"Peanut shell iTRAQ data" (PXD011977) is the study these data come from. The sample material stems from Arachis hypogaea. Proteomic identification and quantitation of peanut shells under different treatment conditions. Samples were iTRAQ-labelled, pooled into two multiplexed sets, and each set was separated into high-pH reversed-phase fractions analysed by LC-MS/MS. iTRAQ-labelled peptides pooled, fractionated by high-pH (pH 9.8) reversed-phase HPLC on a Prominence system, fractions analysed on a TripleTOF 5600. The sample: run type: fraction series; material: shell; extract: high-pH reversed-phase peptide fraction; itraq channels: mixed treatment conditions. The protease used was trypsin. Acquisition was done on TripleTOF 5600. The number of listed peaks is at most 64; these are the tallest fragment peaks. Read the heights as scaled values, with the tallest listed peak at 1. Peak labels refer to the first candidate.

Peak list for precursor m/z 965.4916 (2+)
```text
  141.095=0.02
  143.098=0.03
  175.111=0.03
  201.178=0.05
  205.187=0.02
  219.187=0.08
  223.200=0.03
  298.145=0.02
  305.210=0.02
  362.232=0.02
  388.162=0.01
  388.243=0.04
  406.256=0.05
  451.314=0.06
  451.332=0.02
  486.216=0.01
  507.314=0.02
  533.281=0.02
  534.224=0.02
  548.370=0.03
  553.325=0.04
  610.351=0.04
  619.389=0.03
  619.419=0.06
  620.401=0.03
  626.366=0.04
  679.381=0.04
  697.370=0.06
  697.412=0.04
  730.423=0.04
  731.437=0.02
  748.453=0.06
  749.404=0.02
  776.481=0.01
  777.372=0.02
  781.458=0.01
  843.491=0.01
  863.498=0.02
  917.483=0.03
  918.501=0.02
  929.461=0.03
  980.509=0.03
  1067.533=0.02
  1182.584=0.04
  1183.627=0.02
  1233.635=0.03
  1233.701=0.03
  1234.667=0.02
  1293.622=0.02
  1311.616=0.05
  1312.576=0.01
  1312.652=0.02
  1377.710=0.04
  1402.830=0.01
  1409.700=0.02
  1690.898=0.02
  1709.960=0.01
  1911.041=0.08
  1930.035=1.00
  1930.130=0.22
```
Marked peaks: 451.314: y1 +K(+304.21), 619.419: y3 +PA, 748.453: y4 +E, 1233.635: y8, 1377.710: y10 +GS, 406.256: b1 +(+304.21)-T, 553.325: b2 +F, 610.351: b3 +G, 697.370: b4 +S, 980.509: b6 +PW, 1067.533: b7 +S, 1182.584: b8 +D, 1311.616: b9 +E, 730.423: y4-H2O, 731.437: y4-NH3, 679.381: b4-H2O, 1293.622: b9-H2O, 305.210: whole tag
Putative peptide: (+304.21)-TFGSPWSDEPAK(+304.21)
Probability: 0.99
Close rivals: n/a
Calculated monoisotopic mass: 1929.0094 Da
Bond coverage: 9 of 11
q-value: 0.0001
Measured neutral mass: 1928.969 Da
Order taken from the database: P5-W6, P10-A11